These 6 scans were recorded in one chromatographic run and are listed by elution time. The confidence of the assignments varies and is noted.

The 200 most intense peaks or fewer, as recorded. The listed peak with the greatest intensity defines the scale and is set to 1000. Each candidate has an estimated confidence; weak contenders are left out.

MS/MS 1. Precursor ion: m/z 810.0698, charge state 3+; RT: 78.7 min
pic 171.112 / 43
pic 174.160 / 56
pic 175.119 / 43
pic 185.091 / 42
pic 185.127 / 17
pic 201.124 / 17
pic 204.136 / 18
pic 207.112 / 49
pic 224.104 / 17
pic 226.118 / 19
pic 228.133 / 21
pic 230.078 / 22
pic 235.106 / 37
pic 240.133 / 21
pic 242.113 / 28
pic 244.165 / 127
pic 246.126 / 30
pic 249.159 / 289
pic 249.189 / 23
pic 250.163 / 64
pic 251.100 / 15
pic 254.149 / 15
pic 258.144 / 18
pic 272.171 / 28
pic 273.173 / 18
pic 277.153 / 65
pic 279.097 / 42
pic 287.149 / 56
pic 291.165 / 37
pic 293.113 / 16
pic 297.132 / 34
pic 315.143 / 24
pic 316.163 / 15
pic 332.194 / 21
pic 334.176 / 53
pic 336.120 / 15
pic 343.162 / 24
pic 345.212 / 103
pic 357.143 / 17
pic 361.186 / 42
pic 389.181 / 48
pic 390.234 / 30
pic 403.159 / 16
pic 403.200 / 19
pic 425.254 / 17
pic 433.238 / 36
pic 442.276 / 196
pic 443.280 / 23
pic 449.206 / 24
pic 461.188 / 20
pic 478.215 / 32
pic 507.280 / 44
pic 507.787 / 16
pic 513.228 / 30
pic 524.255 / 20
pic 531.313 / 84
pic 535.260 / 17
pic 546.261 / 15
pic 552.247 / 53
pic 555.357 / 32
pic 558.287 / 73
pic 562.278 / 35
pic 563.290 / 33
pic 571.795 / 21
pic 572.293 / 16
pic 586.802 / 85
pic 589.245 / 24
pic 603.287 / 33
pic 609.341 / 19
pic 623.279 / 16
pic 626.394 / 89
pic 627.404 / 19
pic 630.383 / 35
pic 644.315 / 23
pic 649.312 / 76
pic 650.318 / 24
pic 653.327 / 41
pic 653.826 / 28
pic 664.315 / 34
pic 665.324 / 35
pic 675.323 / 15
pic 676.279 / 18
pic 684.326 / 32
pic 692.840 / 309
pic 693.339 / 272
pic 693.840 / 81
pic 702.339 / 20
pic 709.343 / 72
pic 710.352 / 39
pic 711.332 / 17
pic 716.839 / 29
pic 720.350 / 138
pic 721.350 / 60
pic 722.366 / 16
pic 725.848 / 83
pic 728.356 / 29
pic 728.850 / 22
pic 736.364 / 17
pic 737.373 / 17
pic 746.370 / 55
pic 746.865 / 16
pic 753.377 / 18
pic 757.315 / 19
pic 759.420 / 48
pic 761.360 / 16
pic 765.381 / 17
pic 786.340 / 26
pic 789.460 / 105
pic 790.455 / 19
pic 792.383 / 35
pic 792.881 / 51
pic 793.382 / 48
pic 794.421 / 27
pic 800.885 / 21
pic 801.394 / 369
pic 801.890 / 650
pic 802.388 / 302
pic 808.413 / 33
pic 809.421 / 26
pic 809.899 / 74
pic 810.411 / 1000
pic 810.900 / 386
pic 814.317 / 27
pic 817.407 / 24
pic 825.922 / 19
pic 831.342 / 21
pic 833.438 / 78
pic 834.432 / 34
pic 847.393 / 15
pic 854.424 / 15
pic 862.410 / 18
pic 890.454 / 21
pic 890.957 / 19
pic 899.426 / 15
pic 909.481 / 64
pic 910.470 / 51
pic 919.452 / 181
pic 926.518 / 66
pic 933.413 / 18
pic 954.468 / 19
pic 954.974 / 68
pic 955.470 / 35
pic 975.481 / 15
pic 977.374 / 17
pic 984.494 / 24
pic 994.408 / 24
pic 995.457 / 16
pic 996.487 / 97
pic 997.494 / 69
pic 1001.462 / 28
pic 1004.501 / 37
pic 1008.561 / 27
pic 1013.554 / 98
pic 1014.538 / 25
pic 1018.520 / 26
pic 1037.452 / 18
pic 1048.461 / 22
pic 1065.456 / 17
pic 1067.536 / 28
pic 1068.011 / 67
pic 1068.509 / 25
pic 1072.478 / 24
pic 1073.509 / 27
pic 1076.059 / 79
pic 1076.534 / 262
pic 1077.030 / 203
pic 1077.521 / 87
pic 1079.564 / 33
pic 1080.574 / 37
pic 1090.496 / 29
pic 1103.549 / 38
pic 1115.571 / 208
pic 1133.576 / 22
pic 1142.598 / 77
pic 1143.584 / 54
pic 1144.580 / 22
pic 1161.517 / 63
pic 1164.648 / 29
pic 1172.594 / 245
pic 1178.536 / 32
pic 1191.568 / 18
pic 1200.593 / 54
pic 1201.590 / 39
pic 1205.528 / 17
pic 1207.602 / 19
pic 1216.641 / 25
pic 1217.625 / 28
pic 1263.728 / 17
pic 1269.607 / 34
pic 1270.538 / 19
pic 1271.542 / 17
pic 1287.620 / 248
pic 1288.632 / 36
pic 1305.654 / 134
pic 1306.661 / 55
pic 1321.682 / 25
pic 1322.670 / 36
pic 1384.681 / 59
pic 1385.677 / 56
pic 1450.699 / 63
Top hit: YIGSVEEAEKN(+0.98)QGLTVFETGQK
Assignment confidence: 0.60
Close rivals: YIGSVEEAEKNQ(+0.98)GLTVFETGQK (0.30)
Positional isomers that this scan does not fully resolve.
Protein: Pre-mRNA-processing factor 17 (Cdc40, G3GXM5) | Taxon: Cricetulus griseus
Fragment annotation for the leading candidate: 801.890 [b_15-18^2], 802.388 [b_15-18^2+i], 249.159 [a_2], 1076.534 [y_20^2], 1077.030 [y_20^2+i], 1305.654 [y_12-17], 649.312 [b_6], 709.343 [y_6], 954.974 [y_17^2], 1068.011 [y_20-17^2], 277.153 [b_2], 250.163 [a_2+i], 909.481 [y_8], 1306.661 [y_12-17+i], 334.176 [b_3], 653.327 [y_12-17^2], 710.352 [y_6+i], 1080.574 [y_10+i], 1004.501 [y_18^2], 433.238 [y_4], 1322.670 [y_12], 562.278 [y_5], 955.470 [y_17^2+i], 808.413 [y_7], 1079.564 [y_10], 1067.536 [y_20-18^2], 653.826 [y_12-17^2+i], 809.421 [y_7+i], 1068.509 [y_20-17^2+i], 817.407 [y_15-17^2], 650.318 [b_6+i], 890.454 [y_16^2], 332.194 [y_3], 403.200 [b_4-18], 890.957 [y_16^2+i], 825.922 [y_15^2], 258.144 [y_2-17], 316.163 [b_3-18], 675.323 [b_12^2]

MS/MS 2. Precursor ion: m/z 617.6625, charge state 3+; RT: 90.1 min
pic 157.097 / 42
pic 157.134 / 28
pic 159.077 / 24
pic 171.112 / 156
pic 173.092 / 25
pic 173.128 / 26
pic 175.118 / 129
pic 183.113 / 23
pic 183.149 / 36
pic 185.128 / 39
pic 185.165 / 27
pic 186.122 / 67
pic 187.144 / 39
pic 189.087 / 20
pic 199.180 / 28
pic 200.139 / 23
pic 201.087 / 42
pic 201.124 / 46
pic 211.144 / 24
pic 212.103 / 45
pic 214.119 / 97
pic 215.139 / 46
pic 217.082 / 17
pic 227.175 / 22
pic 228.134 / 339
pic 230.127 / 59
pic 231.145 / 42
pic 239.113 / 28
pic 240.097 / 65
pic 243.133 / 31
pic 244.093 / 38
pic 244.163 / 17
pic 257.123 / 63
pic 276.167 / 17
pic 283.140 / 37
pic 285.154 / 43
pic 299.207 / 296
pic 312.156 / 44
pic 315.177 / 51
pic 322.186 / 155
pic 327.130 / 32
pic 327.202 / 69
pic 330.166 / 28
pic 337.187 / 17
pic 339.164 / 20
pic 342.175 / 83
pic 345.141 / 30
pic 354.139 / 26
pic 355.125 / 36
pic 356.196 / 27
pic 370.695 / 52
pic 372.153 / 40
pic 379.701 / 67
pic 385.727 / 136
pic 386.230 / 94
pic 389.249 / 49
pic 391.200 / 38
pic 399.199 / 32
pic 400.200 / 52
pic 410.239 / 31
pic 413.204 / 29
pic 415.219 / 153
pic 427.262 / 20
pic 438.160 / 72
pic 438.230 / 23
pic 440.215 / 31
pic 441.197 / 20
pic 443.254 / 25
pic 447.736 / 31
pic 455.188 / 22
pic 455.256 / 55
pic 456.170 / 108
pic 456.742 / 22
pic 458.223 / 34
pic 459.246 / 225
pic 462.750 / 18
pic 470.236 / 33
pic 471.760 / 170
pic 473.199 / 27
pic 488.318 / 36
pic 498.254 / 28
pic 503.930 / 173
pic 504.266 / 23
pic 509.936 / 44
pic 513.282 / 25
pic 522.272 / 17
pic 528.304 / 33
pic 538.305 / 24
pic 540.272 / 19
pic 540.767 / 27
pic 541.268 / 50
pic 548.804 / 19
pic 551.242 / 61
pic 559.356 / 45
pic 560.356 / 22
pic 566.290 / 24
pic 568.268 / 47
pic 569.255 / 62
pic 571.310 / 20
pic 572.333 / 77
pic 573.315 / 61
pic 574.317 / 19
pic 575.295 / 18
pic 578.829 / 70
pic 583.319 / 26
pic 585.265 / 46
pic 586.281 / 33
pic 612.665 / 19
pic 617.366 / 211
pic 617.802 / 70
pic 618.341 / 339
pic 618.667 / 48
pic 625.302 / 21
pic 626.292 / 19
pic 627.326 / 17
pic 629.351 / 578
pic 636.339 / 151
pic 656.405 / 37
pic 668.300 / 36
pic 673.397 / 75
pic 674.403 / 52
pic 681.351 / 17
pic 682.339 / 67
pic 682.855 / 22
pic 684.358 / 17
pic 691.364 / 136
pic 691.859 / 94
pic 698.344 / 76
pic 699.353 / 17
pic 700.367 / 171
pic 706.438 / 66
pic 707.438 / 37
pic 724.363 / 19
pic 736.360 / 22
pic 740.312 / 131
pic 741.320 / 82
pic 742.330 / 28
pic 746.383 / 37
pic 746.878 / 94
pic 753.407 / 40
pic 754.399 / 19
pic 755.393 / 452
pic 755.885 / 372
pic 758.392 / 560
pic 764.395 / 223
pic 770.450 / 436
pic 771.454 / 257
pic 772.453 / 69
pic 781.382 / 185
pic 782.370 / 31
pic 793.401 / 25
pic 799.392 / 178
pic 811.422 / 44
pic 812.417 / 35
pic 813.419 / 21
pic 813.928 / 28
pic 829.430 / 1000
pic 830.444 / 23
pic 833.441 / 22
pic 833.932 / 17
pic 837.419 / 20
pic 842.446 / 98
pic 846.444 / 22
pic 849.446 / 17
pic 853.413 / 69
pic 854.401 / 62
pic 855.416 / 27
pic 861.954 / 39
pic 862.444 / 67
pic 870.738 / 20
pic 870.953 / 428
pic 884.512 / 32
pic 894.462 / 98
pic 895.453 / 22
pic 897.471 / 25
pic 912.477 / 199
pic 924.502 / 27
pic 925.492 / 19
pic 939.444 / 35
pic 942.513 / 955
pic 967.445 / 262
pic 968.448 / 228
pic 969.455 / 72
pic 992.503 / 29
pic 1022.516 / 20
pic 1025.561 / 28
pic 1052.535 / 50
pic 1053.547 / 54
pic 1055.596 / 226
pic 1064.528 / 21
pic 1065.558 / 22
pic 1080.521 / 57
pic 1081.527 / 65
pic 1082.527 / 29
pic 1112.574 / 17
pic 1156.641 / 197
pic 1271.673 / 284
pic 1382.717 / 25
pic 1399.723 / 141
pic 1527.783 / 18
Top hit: no reliable match

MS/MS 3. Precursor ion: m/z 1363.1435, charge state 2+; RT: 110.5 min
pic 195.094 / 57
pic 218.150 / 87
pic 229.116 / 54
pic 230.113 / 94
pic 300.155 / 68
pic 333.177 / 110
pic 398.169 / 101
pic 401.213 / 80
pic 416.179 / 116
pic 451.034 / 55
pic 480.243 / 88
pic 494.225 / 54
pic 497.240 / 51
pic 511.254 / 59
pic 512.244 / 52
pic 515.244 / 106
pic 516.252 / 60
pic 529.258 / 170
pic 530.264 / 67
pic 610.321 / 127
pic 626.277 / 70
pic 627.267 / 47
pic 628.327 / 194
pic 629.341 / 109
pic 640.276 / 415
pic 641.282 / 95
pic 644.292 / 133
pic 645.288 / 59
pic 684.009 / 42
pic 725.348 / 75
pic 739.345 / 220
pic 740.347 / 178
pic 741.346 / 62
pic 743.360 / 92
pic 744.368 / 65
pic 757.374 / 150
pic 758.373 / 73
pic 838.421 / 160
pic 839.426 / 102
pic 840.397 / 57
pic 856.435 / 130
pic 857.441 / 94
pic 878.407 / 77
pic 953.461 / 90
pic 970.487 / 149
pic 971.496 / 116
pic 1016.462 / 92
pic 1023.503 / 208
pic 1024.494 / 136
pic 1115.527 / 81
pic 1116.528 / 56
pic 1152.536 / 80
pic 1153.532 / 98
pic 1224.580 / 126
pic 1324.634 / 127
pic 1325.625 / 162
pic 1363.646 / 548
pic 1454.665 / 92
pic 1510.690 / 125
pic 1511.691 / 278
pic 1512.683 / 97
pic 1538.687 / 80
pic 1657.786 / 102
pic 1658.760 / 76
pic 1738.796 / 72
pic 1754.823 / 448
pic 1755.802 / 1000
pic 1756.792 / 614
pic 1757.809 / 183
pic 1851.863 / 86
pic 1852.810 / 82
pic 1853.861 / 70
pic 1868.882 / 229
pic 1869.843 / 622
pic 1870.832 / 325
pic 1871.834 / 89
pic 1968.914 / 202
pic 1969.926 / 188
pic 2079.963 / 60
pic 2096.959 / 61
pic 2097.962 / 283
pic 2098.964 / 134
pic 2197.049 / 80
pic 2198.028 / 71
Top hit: IDATQVEVNPFGETAEGQ(+0.98)VVC(+57.02)FDAK
Assignment confidence: 0.40
Fragment annotation: 1755.802 [y_16], 1869.843 [y_17], 1756.792 [y_16+i], 640.276 [y_5], 1870.832 [y_17+i], 2097.962 [y_19], 1511.691 [y_14], 739.345 [y_6], 1968.914 [y_18], 628.327 [b_6], 1969.926 [y_18+i], 1757.809 [y_16+2i], 740.347 [y_6+i], 529.258 [b_5], 1325.625 [y_12], 838.421 [y_7], 757.374 [b_7], 970.487 [b_9], 2098.964 [y_19+i], 856.435 [b_8], 610.321 [b_6-18], 1224.580 [y_11], 416.179 [internal-DATQ], 971.496 [b_9+i], 333.177 [y_3], 839.426 [y_7+i], 1153.532 [y_10], 1512.683 [y_14+i], 641.282 [y_5+i], 230.113 [internal-TQ], 857.441 [b_8+i], 1454.665 [y_13], 953.461 [b_9-17], 1871.834 [y_17+2i], 480.243 [y_4], 218.150 [y_2], 1851.863 [y_17-18], 1852.810 [y_17-17], 401.213 [b_4], 2197.049 [y_20], 878.407 [y_16^2], 1658.760 [y_15], 758.373 [b_7+i], 1738.796 [y_16-17], 300.155 [b_3], 530.264 [b_5+i], 741.346 [y_6+2i], 2079.963 [y_19-18], 511.254 [b_5-18], 229.116 [b_2], 512.244 [b_5-17]

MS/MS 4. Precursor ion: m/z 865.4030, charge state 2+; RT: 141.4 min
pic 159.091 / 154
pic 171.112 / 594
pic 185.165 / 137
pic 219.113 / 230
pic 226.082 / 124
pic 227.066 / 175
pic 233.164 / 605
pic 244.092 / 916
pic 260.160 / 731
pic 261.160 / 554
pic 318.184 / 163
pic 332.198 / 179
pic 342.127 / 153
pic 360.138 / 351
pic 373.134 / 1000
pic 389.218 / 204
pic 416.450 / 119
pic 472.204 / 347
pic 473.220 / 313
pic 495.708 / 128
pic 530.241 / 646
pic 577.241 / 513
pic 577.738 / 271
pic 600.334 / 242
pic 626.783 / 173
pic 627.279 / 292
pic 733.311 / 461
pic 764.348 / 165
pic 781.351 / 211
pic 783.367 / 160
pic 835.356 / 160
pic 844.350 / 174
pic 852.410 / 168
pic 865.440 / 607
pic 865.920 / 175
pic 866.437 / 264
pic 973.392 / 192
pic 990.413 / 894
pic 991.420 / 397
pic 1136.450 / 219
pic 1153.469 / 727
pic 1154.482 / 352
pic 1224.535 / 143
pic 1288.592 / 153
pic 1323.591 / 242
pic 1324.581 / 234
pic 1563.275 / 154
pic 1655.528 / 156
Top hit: DQEVNFQEYVAFLGA
Assignment confidence: 0.99
Specificity: one end was not made by the enzyme
Fragment annotation: 373.134 [b_3], 244.092 [b_2], 990.413 [b_8], 260.160 [y_3], 1153.469 [b_9], 233.164 [internal-FL-28], 171.112 [internal-VA], 261.160 [internal-FL], 733.311 [b_6], 991.420 [b_8+i], 1154.482 [b_9+i], 472.204 [b_4], 1323.591 [b_11], 219.113 [internal-AF], 1136.450 [b_9-17], 389.218 [y_4-18], 973.392 [b_8-17], 332.198 [internal-AFL], 227.066 [b_2-17], 844.350 [b_7-17], 226.082 [b_2-18]

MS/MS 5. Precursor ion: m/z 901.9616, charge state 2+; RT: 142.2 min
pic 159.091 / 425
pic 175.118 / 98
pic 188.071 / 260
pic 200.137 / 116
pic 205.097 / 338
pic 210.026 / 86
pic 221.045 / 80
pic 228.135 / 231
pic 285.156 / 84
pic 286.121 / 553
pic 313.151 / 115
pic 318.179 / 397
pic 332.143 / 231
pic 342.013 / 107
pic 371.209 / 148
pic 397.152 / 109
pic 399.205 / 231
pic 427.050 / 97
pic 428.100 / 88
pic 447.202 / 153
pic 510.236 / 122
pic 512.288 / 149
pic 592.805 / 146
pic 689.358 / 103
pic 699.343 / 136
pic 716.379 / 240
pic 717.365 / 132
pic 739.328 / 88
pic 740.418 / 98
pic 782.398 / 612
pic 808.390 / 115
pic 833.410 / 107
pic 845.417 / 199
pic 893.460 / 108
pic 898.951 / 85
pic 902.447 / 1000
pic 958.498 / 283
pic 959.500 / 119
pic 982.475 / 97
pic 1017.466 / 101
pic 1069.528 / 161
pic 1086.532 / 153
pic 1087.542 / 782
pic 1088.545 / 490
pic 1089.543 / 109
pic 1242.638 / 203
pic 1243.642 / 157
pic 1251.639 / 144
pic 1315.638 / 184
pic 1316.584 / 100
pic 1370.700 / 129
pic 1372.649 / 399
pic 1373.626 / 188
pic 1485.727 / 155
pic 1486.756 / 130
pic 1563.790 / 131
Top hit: APSLGGSFAGIEPMGLLW
Assignment confidence: 0.90
Protein: Acyl-coenzyme A thioesterase 1 (A0A8C2LW48) | Taxon: Cricetulus griseus | Specificity: one end was not made by the enzyme
Fragment annotation: 1087.542 [b_12], 286.121 [internal-PMG], 1088.545 [b_12+i], 159.091 [immonium W], 1372.649 [b_15], 318.179 [y_2], 205.097 [y_1], 958.498 [b_11], 716.379 [y_6], 228.135 [a_3], 399.205 [internal-PMGL], 845.417 [b_10], 1315.638 [b_14], 1069.528 [b_12-18], 1485.727 [b_16], 512.288 [internal-PMGLL], 699.343 [b_8-18], 717.365 [b_8], 959.500 [b_11+i], 1089.543 [b_12+2i], 893.460 [precursor-17^2], 689.358 [a_8]

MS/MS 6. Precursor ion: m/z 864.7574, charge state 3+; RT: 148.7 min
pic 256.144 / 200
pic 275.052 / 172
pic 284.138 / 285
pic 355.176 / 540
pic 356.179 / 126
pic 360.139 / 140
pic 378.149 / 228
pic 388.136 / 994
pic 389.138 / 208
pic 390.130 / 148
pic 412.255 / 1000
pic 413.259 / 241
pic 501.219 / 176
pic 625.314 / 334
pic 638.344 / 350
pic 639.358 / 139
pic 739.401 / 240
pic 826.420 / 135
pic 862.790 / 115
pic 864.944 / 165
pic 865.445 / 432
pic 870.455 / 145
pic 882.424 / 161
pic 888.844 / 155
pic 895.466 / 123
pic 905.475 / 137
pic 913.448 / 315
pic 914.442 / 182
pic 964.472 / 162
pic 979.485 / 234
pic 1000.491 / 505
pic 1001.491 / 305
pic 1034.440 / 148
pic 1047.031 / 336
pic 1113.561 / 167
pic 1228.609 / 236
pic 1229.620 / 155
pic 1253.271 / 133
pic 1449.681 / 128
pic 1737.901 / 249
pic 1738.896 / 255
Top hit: C(+39.99)MLLPWAPADLLDLSSSTPEPPAK
Assignment confidence: 0.75
Fragment annotation: 412.255 [y_4], 388.136 [b_3], 355.176 [internal-PWA], 1000.491 [y_10], 638.344 [y_6], 625.314 [internal-PADLLD], 913.448 [y_9], 1001.491 [y_10+i], 284.138 [internal-PW], 1738.896 [y_17+i], 1737.901 [y_17], 413.259 [y_4+i], 739.401 [y_7], 1228.609 [y_12], 389.138 [b_3+i], 256.144 [internal-PW-28], 501.219 [b_4], 275.052 [b_2], 1113.561 [y_11], 1229.620 [y_12+i], 360.139 [a_3], 826.420 [y_8], 356.179 [internal-PWA+i], 895.466 [y_9-18]

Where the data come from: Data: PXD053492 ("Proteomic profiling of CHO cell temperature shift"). The sample is from Cricetulus griseus. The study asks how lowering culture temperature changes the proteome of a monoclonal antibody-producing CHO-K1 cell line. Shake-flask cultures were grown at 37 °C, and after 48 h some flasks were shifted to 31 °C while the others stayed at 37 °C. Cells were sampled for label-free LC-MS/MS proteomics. Conditions of this sample: strain: CHO-K1 (monoclonal antibody producing); material: cells; medium: SFM-II; treatment: temperature shift to 31 °C. The proteins had been digested by trypsin. Acquisition: HCD on Orbitrap Eclipse.